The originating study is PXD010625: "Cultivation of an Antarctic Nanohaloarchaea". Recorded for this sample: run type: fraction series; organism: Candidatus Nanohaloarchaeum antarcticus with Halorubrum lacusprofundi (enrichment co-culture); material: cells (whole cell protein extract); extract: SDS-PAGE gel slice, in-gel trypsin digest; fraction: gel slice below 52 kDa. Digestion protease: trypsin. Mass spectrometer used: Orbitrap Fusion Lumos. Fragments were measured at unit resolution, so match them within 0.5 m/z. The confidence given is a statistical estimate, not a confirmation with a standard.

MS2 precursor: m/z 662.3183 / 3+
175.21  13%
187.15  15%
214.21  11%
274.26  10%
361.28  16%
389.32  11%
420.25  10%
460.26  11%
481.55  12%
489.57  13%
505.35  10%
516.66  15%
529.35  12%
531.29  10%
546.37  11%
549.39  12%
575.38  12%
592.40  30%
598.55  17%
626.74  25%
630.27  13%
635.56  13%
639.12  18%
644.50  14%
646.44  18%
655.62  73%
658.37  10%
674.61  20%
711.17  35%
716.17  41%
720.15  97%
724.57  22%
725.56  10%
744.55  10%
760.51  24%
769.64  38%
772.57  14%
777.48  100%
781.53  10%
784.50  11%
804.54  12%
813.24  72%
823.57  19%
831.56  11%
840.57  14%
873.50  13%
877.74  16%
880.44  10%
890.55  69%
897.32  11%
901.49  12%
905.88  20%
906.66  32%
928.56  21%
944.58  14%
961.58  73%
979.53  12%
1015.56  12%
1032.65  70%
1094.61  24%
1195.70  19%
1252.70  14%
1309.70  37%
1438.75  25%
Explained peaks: 175.21 [y1+ +R]; 505.35 [y4+ +MAK]; 592.40 [y5+ +S]; 777.48 [y7+ +NA]; 389.32 [y7++]; 890.55 [y8+ +I]; 961.58 [y9+ +A]; 481.55 [y9++]; 1032.65 [y10+ +A]; 1195.70 [y11+ +Y]; 598.55 [y11++]; 1252.70 [y12+ +G]; 626.74 [y12++]; 1309.70 [y13+ +G]; 655.62 [y13++]; 1438.75 [y14+ +E]; 720.15 [y14++]; 769.64 [y15++ +V]; 813.24 [y16++ +S]; 877.74 [y17++ +E]; 361.28 [b4+]; 575.38 [y5-NH3+]; 873.50 [y8-NH3+]; 944.58 [y9-NH3+]; 1015.56 [y10-NH3+]; 214.21 [b3-H2O+]; 529.35 [b6-H2O+]; 658.37 [b7-H2O+]; 420.25 [a5+]; 646.44 [y6-NH3+ or y13-H2O++]; 760.51 [y15-H2O++ or y7-NH3+]; 905.88 [y18++ or b19++]
Shortlist:
  SSGESVEGGYAAINASMAKR (99%)
PTMs: none; Chemical formula: C81H133N25O31S; Precursor error: +0.5 ppm; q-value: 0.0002; Neutral mass: 1983.933 Da